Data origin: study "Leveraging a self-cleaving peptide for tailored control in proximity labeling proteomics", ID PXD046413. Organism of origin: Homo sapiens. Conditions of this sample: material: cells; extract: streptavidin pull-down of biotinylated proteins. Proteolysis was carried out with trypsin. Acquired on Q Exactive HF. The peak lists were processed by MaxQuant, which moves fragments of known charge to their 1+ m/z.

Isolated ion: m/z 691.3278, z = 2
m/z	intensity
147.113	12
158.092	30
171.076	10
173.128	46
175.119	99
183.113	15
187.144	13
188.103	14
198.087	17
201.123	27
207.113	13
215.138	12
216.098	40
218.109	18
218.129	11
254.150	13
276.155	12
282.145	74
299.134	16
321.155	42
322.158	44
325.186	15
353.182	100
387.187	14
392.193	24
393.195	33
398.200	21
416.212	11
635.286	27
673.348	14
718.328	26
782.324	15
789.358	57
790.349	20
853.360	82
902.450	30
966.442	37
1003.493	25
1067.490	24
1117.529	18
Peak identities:
147.11: y1
276.16: y2
635.29: y5
782.32: y6
853.36: y7
966.44: y8
1067.49: y9
201.12: b2
416.21: b4
387.19: y3-H2O
718.33: y6-CH4SO
789.36: y7-CH4SO
902.45: y8-CH4SO
1003.49: y9-CH4SO
1117.53: y10-CH4SO
183.11: b2-H2O
398.20: b4-H2O
173.13: a2
Peptide call: VTNTLAM[Oxidation]TEEEK [99%]
Mods: oxidation on M7
Molecular formula: C56H96N14O24S
Monoisotopic mass: 1380.6443 Da
Precursor error: -2.3 ppm
Share of listed intensity explained: 43%
Cleavages seen: 8 of 11
From protein: Elongation factor Tu, mitochondrial (TUFM, P49411)
Location: 439-450
Organism: Homo sapiens
Observed mass: 1380.641 Da
Specificity: one end was not made by the enzyme
Order not fixed by the main ion series: V1-T2, T8-E10